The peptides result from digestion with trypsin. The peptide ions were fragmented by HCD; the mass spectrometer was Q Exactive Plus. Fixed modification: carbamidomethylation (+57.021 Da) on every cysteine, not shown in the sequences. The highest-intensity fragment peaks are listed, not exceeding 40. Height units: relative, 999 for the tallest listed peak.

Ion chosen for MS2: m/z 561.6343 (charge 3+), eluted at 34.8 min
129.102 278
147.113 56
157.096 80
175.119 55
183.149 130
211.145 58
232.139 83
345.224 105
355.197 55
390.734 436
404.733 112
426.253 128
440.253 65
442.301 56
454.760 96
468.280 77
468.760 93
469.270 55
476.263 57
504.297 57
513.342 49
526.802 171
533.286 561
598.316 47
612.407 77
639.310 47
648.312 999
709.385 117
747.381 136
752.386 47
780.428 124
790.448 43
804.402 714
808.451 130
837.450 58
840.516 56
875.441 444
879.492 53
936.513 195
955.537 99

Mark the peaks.
129.10: int GV-CO
157.10: int GV
175.12: y1
183.15: a2
211.15: b2
232.14: y2
345.22: y3
355.20: b7^2
404.73: b8^2
440.25: b9^2
468.28: b4
468.76: b10^2
476.26: y4
533.29: y5
648.31: y6
709.39: b7
747.38: y7
790.45: b8-H2O
804.40: y8
808.45: b8
875.44: y9
879.49: b9
936.51: b10

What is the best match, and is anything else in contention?
PLKEPSGVAGVDGMLGR (99%)

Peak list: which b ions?
b2, b4, b7, b8, b9 and b10.